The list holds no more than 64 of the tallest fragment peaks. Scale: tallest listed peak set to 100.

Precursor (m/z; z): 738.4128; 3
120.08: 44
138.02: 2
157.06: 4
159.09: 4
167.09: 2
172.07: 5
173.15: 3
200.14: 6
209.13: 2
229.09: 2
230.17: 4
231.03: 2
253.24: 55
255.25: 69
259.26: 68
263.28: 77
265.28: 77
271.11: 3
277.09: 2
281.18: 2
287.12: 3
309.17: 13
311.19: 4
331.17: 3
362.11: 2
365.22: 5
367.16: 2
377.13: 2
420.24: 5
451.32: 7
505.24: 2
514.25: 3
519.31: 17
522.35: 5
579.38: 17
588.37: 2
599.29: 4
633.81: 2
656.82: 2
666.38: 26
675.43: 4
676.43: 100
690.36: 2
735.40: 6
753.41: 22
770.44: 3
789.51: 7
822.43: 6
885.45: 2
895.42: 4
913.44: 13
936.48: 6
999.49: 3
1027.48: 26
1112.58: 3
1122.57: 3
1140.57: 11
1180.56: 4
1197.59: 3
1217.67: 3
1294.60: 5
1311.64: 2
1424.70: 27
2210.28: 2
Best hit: (+304.21)-DVFSC(+57.02)NIGNLLPGAK(+304.21) (0.99)
PTMs: a TMTpro tag on the N-terminus, carbamidomethylation on C5 and a TMTpro tag on K15
Elemental formula: C86[13C]14H163N21[15N]4O28S
Bonds covered: 14 of 14
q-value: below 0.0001
Precursor neutral mass: 2212.217 Da
Assigned peaks:
451.32,y1
522.35,y2
579.38,y3
676.43,y4
789.51,y5
420.24,b1
519.31,b2
666.38,b3
753.41,b4
913.44,b5
1027.48,b6
1140.57,b7
1197.59,b8
1311.64,b9
1424.70,b10
735.40,b4-H2O
895.42,b5-H2O
1180.56,b8-NH3
1294.60,b9-NH3
885.45,a5
999.49,a6
1112.58,a7
172.07,internal GN
362.11,internal SC(+57.02)N
120.08,F immonium

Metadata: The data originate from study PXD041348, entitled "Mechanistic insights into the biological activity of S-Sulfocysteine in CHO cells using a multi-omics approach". The origin of the sample is Cricetulus griseus. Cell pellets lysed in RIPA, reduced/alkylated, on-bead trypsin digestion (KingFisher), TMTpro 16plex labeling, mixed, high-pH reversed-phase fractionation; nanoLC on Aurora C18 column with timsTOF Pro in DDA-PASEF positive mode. Sample conditions: run type: fraction series; strain: CHO-K1 GS; material: cells; extract: tryptic peptides, high pH reversed-phase fraction; fraction: fraction 4. Protease used: trypsin. The data come from timsTOF Pro.